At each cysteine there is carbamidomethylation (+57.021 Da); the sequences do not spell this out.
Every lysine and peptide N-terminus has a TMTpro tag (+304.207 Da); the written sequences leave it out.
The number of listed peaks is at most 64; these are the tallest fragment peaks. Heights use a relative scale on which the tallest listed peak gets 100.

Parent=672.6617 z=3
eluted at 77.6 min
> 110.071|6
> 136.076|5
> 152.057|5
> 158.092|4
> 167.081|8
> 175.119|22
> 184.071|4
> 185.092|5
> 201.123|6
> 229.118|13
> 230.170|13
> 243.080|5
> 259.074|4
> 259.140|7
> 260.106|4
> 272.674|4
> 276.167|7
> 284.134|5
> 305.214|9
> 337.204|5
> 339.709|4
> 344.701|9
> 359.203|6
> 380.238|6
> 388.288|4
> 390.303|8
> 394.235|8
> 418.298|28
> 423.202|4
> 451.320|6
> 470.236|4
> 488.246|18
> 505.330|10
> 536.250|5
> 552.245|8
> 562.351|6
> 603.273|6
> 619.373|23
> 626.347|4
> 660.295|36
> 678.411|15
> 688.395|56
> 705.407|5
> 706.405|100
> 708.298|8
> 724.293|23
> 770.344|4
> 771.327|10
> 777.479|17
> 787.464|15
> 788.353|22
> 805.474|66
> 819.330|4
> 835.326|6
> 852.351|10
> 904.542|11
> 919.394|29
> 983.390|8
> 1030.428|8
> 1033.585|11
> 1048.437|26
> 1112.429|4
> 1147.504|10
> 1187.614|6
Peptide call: ISGGSVVEMQGDEM(ox)TR
Conf.: 0.98
Theoretical neutral mass: 2014.9624 Da
Precursor error: +0.4 ppm
Bonds covered: 14 of 15
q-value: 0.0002
From protein: Isocitrate dehydrogenase [NADP] cytoplasmic (IDH1, O75874)
Residues: 5-20
Stretches of unproven order: G11-D12
Fragment assignments:
> 110.071|6 ?
> 136.076|5 ?
> 152.057|5 ?
> 158.092|4 y1-17
> 167.081|8 ?
> 175.119|22 y1
> 184.071|4 ?
> 185.092|5 ?
> 201.123|6 internal VE-28
> 229.118|13 internal VE
> 230.170|13 ?
> 243.080|5 ?
> 259.074|4 ?
> 259.140|7 y2-17
> 260.106|4 internal MQ
> 272.674|4 ?
> 276.167|7 y2
> 284.134|5 ?
> 305.214|9 cleaved tag
> 337.204|5 ?
> 339.709|4 ?
> 344.701|9 ?
> 359.203|6 y3-64
> 380.238|6 ?
> 388.288|4 ?
> 390.303|8 a1
> 394.235|8 ?
> 418.298|28 b1
> 423.202|4 y3
> 451.320|6 ?
> 470.236|4 ?
> 488.246|18 y4-64
> 505.330|10 b2
> 536.250|5 ?
> 552.245|8 y4
> 562.351|6 b3
> 603.273|6 y5-64
> 619.373|23 b4
> 626.347|4 ?
> 660.295|36 y6-64
> 678.411|15 a5
> 688.395|56 b5-18
> 705.407|5 ?
> 706.405|100 b5
> 708.298|8 ?
> 724.293|23 y6
> 770.344|4 ?
> 771.327|10 ?
> 777.479|17 a6
> 787.464|15 b6-18
> 788.353|22 y7-64
> 805.474|66 b6
> 819.330|4 ?
> 835.326|6 y7-17
> 852.351|10 y7
> 904.542|11 b7
> 919.394|29 y8-64
> 983.390|8 y8
> 1030.428|8 ?
> 1033.585|11 b8
> 1048.437|26 y9-64
> 1112.429|4 y9
> 1147.504|10 y10-64
> 1187.614|6 ?

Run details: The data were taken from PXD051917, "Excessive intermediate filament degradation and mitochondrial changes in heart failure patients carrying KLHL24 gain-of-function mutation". The analysed material came from Homo sapiens. The digesting enzyme was trypsin. Which instrument and fragmentation? Orbitrap Exploris 480 and HCD.